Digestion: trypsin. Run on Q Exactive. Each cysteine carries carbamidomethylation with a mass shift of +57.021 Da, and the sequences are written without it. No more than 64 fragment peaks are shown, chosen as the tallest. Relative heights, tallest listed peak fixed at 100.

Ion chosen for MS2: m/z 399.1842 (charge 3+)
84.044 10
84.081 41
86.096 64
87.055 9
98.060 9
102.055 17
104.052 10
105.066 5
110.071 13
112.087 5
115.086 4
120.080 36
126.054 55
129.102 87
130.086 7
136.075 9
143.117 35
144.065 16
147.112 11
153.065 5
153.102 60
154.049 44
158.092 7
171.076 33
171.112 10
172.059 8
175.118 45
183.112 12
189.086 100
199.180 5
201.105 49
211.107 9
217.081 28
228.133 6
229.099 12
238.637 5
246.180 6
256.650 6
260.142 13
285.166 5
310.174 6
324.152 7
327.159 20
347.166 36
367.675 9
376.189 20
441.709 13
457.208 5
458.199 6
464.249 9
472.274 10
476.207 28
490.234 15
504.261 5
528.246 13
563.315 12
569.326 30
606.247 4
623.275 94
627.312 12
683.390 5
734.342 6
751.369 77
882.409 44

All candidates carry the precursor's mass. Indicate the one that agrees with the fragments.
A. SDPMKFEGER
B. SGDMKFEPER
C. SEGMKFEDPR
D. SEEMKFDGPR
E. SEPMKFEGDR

SEPMKFEGDR, choice E.

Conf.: very strong, 99%
Assigned peaks:
a2 189.086
y5 623.275
y6 751.369
PM-CO internal 201.105
y1 175.118
y7 882.409
imm. K-NH3 84.081
imm. F 120.080
y3 347.166
b2 217.081
y4 476.207
y6 2+ 376.189
y8 3+ 327.159
imm. E 102.055
y8 2+ 490.234
y7 2+ 441.709
MK internal 260.142
PM internal 229.099
imm. M 104.052
imm. E-H2O 84.044
y6-NH3 2+ 367.675
y1-NH3 158.092
y4-H2O 458.199
y6-NH3 734.342
imm. R-NH3 112.087
PMKF internal 504.261
y5-NH3 606.247